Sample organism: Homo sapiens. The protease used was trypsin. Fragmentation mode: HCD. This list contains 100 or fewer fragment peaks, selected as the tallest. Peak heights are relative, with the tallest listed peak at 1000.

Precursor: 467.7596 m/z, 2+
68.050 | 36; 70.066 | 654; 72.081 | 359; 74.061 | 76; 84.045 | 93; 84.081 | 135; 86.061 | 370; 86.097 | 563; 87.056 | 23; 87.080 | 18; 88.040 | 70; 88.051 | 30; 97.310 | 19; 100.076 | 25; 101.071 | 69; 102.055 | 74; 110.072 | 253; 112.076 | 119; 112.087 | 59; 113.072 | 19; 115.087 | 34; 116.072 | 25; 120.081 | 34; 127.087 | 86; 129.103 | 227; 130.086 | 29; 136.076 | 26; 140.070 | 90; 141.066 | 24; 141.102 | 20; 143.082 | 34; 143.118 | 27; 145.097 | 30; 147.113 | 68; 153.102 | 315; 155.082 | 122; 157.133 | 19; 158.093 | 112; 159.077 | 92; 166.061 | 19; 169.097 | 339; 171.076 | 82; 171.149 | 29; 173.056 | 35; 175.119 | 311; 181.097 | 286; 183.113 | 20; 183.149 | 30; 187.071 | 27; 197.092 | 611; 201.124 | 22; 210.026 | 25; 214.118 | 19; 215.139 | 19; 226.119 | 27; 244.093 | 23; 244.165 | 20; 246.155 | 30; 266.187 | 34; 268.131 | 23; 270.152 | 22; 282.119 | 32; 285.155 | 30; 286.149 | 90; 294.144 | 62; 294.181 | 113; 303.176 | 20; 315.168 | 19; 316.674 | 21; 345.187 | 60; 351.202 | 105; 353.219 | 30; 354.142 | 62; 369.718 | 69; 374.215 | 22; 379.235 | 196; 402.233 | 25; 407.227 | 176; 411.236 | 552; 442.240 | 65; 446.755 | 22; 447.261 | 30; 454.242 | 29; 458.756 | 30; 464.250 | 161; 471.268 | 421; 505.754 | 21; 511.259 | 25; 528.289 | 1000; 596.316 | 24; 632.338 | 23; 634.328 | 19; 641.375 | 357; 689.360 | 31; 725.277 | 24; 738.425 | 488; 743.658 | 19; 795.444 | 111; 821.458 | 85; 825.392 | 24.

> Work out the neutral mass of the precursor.
Using (m/z − 1.00728) × 2, the mass is 933.505 Da.

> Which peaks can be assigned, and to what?
70.066 = P immonium, 86.097 = L/I immonium, 112.076 = a1, 112.087 = R-NH3 immonium, 127.087 = int(GP-CO), 140.070 = b1, 155.082 = int(GP), 158.093 = y1-NH3, 169.097 = a2, 175.119 = y1, 197.092 = b2, 226.119 = int(GPA), 246.155 = y2, 286.149 = y3-NH3, 294.144 = b3, 303.176 = y3, 369.718 = y8++, 374.215 = y4, 379.235 = a4, 407.227 = b4, 454.242 = y5-NH3, 458.756 = p-H2O++, 464.250 = b5, 471.268 = y5, 511.259 = y6-NH3, 528.289 = y6, 632.338 = b7, 641.375 = y7, 689.360 = b8, 738.425 = y8, 795.444 = y9

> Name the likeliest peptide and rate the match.
(+42.01)-PGPIGPAGAR
Match confidence: 0.99